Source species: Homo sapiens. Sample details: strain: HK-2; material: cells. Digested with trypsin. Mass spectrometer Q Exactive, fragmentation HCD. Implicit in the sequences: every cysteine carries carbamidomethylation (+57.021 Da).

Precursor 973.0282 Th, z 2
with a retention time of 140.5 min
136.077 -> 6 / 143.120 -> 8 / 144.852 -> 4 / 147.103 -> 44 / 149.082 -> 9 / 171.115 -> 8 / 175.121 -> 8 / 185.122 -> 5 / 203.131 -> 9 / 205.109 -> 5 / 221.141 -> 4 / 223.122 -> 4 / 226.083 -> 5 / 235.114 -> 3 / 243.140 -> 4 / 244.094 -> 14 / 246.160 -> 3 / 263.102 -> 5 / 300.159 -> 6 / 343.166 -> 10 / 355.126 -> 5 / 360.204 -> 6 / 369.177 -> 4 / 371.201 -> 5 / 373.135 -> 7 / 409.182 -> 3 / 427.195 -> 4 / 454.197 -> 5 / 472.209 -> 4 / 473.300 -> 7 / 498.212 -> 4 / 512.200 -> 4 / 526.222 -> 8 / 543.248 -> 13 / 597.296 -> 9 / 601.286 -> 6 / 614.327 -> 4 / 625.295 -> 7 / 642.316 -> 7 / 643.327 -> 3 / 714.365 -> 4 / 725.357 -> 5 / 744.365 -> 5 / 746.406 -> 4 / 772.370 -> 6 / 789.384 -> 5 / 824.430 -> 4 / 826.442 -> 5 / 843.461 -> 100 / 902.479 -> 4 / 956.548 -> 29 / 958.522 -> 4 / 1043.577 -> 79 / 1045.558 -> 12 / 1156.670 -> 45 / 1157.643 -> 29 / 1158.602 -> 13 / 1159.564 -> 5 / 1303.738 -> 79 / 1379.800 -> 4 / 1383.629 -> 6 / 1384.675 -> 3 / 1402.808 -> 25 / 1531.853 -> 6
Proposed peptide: GIENEVFLSLPCILNAR - almost certain, 99%
Modifications: only the fixed ones
Calculated monoisotopic mass: 1944.0139 Da
Matched intensity: 65%
Cleavages seen: 13 of 16
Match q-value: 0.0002
Protein: L-lactate dehydrogenase B chain (LDHB, P07195)
Location: 283-299
Observed mass: 1944.042 Da
Residues the ladder does not order: G1-I2, C12-L14
Fragment annotation:
843.46 → y7
1043.58 → y9
1303.74 → y11
1156.67 → y10
956.55 → y8
1402.81 → y12
244.09 → int. EN
543.25 → b5
343.17 → int. NEV
143.12 → a2
526.22 → b5-NH3
171.12 → b2
175.12 → y1
642.32 → b6
625.30 → b6-NH3
360.20 → y3
772.37 → b7-NH3
300.16 → b3
1531.85 → y13
789.38 → b7
826.44 → y7-NH3
614.33 → a6
746.41 → y6
472.21 → int. ENEV
902.48 → b8
246.16 → y2